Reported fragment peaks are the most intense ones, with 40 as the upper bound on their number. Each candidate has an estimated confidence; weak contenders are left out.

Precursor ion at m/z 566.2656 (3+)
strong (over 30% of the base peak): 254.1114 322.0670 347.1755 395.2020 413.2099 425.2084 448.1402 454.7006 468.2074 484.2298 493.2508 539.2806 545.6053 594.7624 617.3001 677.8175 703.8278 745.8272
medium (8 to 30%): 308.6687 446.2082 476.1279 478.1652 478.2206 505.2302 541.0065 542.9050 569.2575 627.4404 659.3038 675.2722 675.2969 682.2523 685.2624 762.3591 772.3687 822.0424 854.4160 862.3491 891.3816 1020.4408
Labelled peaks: 617.3001 (y5) | 454.7006 (y8^2) | 493.2508 (b4) | 395.2020 (b7^2) | 569.2575 (b11^2) | 772.3687 (b7-NH3)
Proposed sequence: LNHQPAQM[Oxidation]SGGEQQR
Assignment confidence: strong
Elemental formula: C67H109N25O25S | Theoretical neutral mass: 1695.7747 Da | Cleavages seen: 4 of 14 | Organism: Caulobacter vibrioides | Neutral mass: 1695.775 Da

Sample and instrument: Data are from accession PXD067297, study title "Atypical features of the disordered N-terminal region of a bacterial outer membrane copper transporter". The sample under study is from Caulobacter vibrioides NA1000. Conditions of this sample: strain: NA1000; medium: PYE. Protein digestion was performed with trypsin. Mass spectrometer used: timsTOF Pro.